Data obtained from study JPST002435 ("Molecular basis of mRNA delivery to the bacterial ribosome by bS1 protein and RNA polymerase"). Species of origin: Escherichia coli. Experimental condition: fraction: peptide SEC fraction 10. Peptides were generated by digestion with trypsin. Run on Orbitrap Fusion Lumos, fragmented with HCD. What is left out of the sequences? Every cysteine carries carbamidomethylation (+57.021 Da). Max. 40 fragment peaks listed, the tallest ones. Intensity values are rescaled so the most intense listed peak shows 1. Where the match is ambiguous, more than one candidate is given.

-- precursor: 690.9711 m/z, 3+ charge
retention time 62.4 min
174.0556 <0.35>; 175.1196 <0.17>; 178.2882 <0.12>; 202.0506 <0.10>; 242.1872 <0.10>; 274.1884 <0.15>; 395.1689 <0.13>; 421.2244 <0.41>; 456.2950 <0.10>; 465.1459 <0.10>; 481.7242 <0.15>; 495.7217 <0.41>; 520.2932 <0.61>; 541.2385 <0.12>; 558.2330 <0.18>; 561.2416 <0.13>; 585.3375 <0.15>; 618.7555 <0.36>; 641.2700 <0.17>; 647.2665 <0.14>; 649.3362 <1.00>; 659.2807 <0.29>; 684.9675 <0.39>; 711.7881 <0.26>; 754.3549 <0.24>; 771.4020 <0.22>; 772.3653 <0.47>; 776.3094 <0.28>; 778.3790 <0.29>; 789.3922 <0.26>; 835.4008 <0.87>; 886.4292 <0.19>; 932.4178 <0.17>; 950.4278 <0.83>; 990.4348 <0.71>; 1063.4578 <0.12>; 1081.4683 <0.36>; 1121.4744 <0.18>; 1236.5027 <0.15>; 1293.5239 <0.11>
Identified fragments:
m/z 175.1196: y1 +R
m/z 274.1884: y2 +V
m/z 421.2244: y3 +M[Oxidation]
m/z 520.2932: y4 +V
m/z 649.3362: y5 +E
m/z 778.3790: y6 +E
m/z 835.4008: y7 +G
m/z 950.4278: y8 +D
m/z 1081.4683: y9 +M
m/z 541.2385: y9^2
m/z 395.1689: b4
m/z 558.2330: b5 +Y
m/z 659.2807: b6 +T
m/z 772.3653: b7 +L
m/z 990.4348: b8 +W[Dioxidation]
m/z 495.7217: b8^2
m/z 1121.4744: b9 +M
m/z 561.2416: b9^2
m/z 1236.5027: b10 +D
m/z 618.7555: b10^2
m/z 1293.5239: b11 +G
m/z 647.2665: b11^2
m/z 711.7881: b12^2 +E
m/z 776.3094: b13^2 +E
m/z 456.2950: y4-CH4SO
m/z 585.3375: y5-CH4SO
m/z 771.4020: y7-CH4SO
m/z 886.4292: y8-CH4SO
m/z 932.4178: y8-H2O
m/z 1063.4578: y9-H2O
m/z 641.2700: b6-H2O
m/z 754.3549: b7-H2O
m/z 684.9675: precursor-H2O^3
m/z 465.1459: internal-W[Dioxidation]MD
Likeliest peptide: AGHEYTLW[Dioxidation]MDGEEVM[Oxidation]VR [high, 90%]
Molecular formula: C88H131N23O31S2
Monoisotopic mass: 2069.8823 Da
Error: +4.4 ppm
Protein's organism: Escherichia coli
Measured neutral mass: 2069.891 Da
Residues the ladder does not order: A1-E4